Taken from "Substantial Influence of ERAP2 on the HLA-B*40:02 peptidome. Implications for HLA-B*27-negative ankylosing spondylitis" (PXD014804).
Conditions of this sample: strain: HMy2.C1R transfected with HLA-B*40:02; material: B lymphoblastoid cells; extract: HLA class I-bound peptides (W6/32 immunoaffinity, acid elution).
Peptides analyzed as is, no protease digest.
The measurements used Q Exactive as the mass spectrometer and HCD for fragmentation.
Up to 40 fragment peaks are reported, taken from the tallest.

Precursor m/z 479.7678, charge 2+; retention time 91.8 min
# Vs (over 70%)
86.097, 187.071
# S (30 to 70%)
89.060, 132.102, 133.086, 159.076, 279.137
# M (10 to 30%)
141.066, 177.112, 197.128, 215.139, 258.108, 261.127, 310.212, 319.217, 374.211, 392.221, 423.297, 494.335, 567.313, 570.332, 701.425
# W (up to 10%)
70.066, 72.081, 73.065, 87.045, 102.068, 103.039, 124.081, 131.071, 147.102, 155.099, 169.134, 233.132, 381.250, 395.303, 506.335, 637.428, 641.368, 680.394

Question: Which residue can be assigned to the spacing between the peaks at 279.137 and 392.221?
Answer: gap=113.084; residue=leucine or isoleucine (L/I); residue mass=113.084

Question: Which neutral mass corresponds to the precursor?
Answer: 957.521 Da, i.e. (m/z − 1.00728) × 2.

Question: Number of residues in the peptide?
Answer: 9 amino acid residues.

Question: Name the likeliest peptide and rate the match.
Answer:
* GEAPVLIM(ox)I - 99%

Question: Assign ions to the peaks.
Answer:
70.066 imm(P)
72.081 imm(V)
86.097 imm(L/I)
132.102 y1
159.076 a2
169.134 internal PV-CO
187.071 b2
197.128 internal PV
215.139 y2-CH4SO
258.108 b3
261.127 y2-H2O
279.137 y2
310.212 internal PVL
374.211 y3-H2O
381.250 internal APVL
392.221 y3
423.297 internal PVLI
567.313 b6
570.332 internal PVLIM(ox)
637.428 y6-CH4SO
680.394 b7
701.425 y6